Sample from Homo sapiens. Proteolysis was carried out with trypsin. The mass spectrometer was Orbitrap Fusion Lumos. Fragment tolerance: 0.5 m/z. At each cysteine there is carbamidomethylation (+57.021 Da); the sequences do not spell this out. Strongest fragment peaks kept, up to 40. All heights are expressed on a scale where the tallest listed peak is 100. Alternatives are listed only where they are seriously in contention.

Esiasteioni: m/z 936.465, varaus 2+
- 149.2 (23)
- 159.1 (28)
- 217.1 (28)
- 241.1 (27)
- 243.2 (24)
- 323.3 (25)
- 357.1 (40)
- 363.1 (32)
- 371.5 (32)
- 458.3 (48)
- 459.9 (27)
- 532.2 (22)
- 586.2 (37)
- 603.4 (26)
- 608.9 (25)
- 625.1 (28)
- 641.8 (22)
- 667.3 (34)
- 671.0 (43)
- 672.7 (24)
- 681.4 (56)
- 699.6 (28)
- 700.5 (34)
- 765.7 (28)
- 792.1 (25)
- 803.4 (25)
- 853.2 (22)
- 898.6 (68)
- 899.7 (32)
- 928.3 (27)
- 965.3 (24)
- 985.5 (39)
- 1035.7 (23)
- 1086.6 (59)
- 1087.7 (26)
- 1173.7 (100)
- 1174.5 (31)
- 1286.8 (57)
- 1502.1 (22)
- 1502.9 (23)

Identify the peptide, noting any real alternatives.
- PSWSQLSTSPTPGSAAAAR	confident, 99%

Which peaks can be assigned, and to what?
1173.7 y13 | 898.6 y10 | 1086.6 y12 | 1286.8 y14 | 681.4 b6-H2O | 458.3 b4 | 985.5 y11 | 586.2 b5 | 700.5 y8 | 899.7 y10 iso1 | 1174.5 y13 iso1 | 159.1 immonium W | 699.6 b6 | 1087.7 y12 iso1 | 603.4 y7

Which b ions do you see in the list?
b4, b5 and b6.

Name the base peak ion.
Peak at m/z 1173.7, assigned y13: the last 13 residues (STSPTPGSAAAAR), charge 1+.

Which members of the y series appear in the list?
y7, y8, y10, y11, y12, y13 and y14.